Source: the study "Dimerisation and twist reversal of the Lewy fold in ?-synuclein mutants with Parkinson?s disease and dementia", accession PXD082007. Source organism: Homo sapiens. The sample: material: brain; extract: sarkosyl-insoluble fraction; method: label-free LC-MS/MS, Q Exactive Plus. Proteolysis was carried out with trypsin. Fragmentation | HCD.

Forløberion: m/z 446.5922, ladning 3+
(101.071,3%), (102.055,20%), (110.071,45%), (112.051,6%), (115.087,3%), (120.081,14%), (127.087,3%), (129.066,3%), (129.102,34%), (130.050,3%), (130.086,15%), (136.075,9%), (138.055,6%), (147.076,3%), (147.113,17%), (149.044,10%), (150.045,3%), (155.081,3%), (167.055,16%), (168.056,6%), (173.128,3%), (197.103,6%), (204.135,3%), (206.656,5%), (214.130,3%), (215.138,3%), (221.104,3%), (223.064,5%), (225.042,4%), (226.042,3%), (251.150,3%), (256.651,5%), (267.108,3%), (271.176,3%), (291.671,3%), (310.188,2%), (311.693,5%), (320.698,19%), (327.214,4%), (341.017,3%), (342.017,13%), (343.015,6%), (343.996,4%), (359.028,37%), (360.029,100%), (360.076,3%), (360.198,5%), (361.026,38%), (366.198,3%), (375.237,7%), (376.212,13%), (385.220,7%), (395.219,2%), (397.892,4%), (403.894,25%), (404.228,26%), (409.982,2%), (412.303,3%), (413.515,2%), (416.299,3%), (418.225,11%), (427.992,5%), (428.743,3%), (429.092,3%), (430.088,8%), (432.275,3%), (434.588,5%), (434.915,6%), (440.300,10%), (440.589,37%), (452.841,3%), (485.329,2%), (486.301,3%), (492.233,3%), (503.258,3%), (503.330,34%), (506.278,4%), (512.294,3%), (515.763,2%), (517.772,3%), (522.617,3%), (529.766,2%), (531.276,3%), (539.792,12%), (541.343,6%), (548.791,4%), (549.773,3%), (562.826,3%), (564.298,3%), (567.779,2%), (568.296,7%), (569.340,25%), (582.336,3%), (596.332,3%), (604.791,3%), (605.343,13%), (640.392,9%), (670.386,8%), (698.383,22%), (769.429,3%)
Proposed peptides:
* GRLLEEHSRIK [0.99]
Formula: C57H100N20O17
Mass error: -2.1 ppm
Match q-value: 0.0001
From protein: Delta-1-pyrroline-5-carboxylate dehydrogenase, mitochondrial (ALDH4A1, P30038)
Location: 366-376
Protein's organism: Homo sapiens
Precursor neutral mass: 1336.755 Da
Order not fixed by the main ion series: G1-R2
Interpreted peaks: 110.071 -> immonium H | 440.589 -> p-18^3 | 503.330 -> y4 | 129.102 -> y1-18 | 569.340 -> b5 | 698.383 -> b6 | 102.055 -> immonium E | 320.698 -> y5^2 | 147.113 -> y1 | 130.086 -> y1-17 | 376.212 -> y6-18^2 | 539.792 -> b9^2 | 418.225 -> b7^2 | 440.300 -> b4 | 640.392 -> y5 | 670.386 -> a6 | 385.220 -> y6^2 | 541.343 -> a5 | 197.103 -> b2-17 | 311.693 -> y5-18^2 | 506.278 -> y8^2 | 327.214 -> b3 | 214.130 -> b2 | 596.332 -> b10^2 | 769.429 -> y6 | 486.301 -> y4-17 | 531.276 -> b9-17^2 | 416.299 -> y3 | 412.303 -> a4 | 562.826 -> y9^2 | 310.188 -> b3-17